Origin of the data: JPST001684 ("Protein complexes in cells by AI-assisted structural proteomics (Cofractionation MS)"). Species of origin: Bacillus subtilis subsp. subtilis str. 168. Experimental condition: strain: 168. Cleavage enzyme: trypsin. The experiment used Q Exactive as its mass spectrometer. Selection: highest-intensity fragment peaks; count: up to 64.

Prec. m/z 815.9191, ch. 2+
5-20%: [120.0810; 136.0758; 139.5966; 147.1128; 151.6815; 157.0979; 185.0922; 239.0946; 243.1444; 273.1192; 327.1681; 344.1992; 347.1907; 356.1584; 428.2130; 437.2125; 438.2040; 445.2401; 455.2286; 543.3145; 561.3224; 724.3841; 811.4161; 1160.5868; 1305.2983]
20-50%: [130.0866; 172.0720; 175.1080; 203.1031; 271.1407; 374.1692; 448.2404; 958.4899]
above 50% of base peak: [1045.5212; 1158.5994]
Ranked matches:
* TTNGVLSFSYLTAEK	0.99
Mods: none; Molecular formula: C73H115N17O25; Calculated mass: 1629.8250 Da; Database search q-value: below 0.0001; Protein match: Uncharacterized protein YvlB (yvlB, O34628); Position in protein: 211-225; Protein's organism: Bacillus subtilis; Order not shown by the fragments: N3-G4, A13-E14
Annotated peaks: 1158.5994 (y(10)), 1045.5212 (y(9)), 271.1407 (int(NGV)), 374.1692 (b(4)), 448.2404 (y(4)), 203.1031 (b(2)), 175.1080 (a(2)), 130.0866 (y(1)-NH3), 958.4899 (y(8)), 172.0720 (int(NG)), 185.0922 (b(2)-H2O), 136.0758 (imm Y), 811.4161 (y(7)), 455.2286 (b(5)-H2O), 356.1584 (b(4)-H2O), 347.1907 (y(3)), 147.1128 (y(1)), 273.1192 (int(TNG)), 157.0979 (int(GV)), 724.3841 (y(6)), 120.0810 (imm F), 561.3224 (y(5)), 543.3145 (y(5)-H2O)